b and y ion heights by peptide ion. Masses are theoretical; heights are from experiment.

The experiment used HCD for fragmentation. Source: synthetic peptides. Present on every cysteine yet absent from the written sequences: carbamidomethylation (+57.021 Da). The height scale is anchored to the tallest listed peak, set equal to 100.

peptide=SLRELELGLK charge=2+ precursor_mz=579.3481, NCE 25
mass 1011.58 rel 100 annotation b9
mass 898.50 rel 79 annotation b8
mass 841.48 rel 29 annotation b7
mass 801.47 rel 11 annotation y7
mass 728.39 rel 84 annotation b6
mass 672.43 rel 9 annotation y6
mass 599.35 rel 9 annotation b5
mass 559.34 rel 7 annotation y5
mass 535.83 rel 3 annotation y9++
mass 506.30 rel 6 annotation b9++
mass 486.27 rel 4 annotation b4
mass 479.29 rel 5 annotation y8++
mass 449.75 rel 14 annotation b8++
mass 430.30 rel 76 annotation y4
mass 357.22 rel 7 annotation b3
mass 317.22 rel 31 annotation y3
mass 260.20 rel 29 annotation y2
mass 201.12 rel 9 annotation b2
mass 147.11 rel 81 annotation y1

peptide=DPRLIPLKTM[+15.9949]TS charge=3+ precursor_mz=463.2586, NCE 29
mass 933.59 rel 1 annotation b8
mass 805.49 rel 2 annotation b7
mass 793.41 rel 66 annotation y7
mass 696.36 rel 15 annotation y6
mass 641.86 rel 1 annotation b11++
mass 595.36 rel 39 annotation b5
mass 591.34 rel 2 annotation b10++
mass 583.28 rel 21 annotation y5
mass 517.82 rel 1 annotation b9++
mass 482.27 rel 100 annotation b4
mass 455.18 rel 4 annotation y4
mass 453.75 rel 1 annotation y8++
mass 397.21 rel 73 annotation y7++
mass 369.19 rel 15 annotation b3
mass 354.13 rel 1 annotation y3
mass 346.71 rel 8 annotation b6++
mass 298.18 rel 5 annotation b5++
mass 241.64 rel 6 annotation b4++
mass 213.09 rel 1 annotation b2
mass 207.10 rel 6 annotation y2
mass 185.10 rel 3 annotation b3++
mass 106.05 rel 15 annotation y1

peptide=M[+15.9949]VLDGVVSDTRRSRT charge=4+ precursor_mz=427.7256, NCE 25
mass 731.39 rel 1 annotation y13++
mass 674.85 rel 5 annotation y12++
mass 631.31 rel 1 annotation b6
mass 617.34 rel 4 annotation y11++
mass 588.83 rel 1 annotation y10++
mass 539.29 rel 9 annotation y9++
mass 532.24 rel 1 annotation b5
mass 530.28 rel 2 annotation b14+++
mass 520.95 rel 17 annotation y14+++
mass 489.76 rel 8 annotation y8++
mass 487.93 rel 100 annotation y13+++
mass 475.22 rel 1 annotation b4
mass 450.24 rel 44 annotation y12+++
mass 446.24 rel 1 annotation y7++
mass 411.89 rel 28 annotation y11+++
mass 392.89 rel 3 annotation y10+++
mass 388.73 rel 5 annotation y6++
mass 360.20 rel 12 annotation b3
mass 359.86 rel 21 annotation y9+++
mass 326.84 rel 2 annotation y8+++
mass 297.83 rel 1 annotation y7+++
mass 260.15 rel 1 annotation y4++
mass 259.49 rel 16 annotation y6+++
mass 247.11 rel 7 annotation b2
mass 225.81 rel 1 annotation y5+++
mass 120.07 rel 1 annotation y1

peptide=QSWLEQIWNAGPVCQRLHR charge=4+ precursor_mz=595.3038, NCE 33
mass 885.45 rel 8 annotation b7
mass 867.95 rel 2 annotation y14++
mass 803.92 rel 7 annotation y13++
mass 772.36 rel 13 annotation b6
mass 747.38 rel 61 annotation y12++
mass 654.34 rel 100 annotation y11++
mass 644.30 rel 9 annotation b5
mass 597.32 rel 59 annotation y10++
mass 561.80 rel 58 annotation y9++
mass 536.28 rel 1 annotation y13+++
mass 533.29 rel 23 annotation y8++
mass 515.26 rel 7 annotation b4
mass 484.76 rel 1 annotation y7++
mass 435.23 rel 3 annotation y6++
mass 425.26 rel 2 annotation y3
mass 402.18 rel 8 annotation b3
mass 374.87 rel 1 annotation y9+++
mass 355.86 rel 6 annotation y8+++
mass 312.18 rel 2 annotation y2
mass 216.10 rel 3 annotation b2
mass 175.12 rel 21 annotation y1